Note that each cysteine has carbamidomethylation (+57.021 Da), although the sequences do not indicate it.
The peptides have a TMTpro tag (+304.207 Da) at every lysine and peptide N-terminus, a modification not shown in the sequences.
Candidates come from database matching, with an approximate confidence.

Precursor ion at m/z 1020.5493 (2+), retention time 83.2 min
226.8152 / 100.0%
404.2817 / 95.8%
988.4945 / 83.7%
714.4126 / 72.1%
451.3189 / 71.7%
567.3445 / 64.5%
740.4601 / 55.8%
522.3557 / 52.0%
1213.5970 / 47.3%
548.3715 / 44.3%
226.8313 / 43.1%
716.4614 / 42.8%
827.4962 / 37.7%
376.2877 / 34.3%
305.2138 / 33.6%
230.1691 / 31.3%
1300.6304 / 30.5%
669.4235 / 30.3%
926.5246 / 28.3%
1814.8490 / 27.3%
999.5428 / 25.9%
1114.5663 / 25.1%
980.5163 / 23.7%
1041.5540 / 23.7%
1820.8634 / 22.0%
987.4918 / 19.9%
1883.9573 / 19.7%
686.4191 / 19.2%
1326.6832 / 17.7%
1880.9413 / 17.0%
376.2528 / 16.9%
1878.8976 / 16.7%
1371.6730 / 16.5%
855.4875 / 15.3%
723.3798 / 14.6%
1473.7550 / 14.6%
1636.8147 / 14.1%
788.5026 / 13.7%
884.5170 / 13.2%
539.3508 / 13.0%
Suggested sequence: VYFIGDDADAFAK, probability 99%
Molecular formula: C83[13C]14H144N16[15N]4O27
Bonds covered: 12 of 12
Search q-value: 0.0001
Source protein: UDP-N-acetylmuramoyl-tripeptide--D-alanyl-D-alanine ligase (murF, Q6MIF5)
Protein positions: 400-412
Precursor neutral mass: 2039.084 Da
Order taken from the database: none
Fragment matches:
- b1, 404.2817
- b3, 714.4126
- y1, 451.3189
- b2, 567.3445
- y4, 740.4601
- y2, 522.3557
- y9, 1213.5970
- b4, 827.4962
- a1, 376.2877
- whole tag, 305.2138
- b9, 1300.6304
- y3, 669.4235
- y6, 926.5246
- b6, 999.5428
- b7, 1114.5663
- y7, 1041.5540
- a3, 686.4191
- y10, 1326.6832
- b10, 1371.6730
- y5, 855.4875
- y11, 1473.7550
- y12, 1636.8147
- b5, 884.5170
- a2, 539.3508

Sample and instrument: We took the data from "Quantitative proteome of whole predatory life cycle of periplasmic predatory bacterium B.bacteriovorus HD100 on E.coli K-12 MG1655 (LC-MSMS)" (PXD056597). The material is from Bdellovibrio bacteriovorus HD100. Conditions of this sample: strain: HD100 and K-12 MG1655; material: cell pellet; genotype: wild type; medium: Ca/HEPES buffer. The peptides come from proteins digested with trypsin. Data acquired on Orbitrap Fusion Lumos.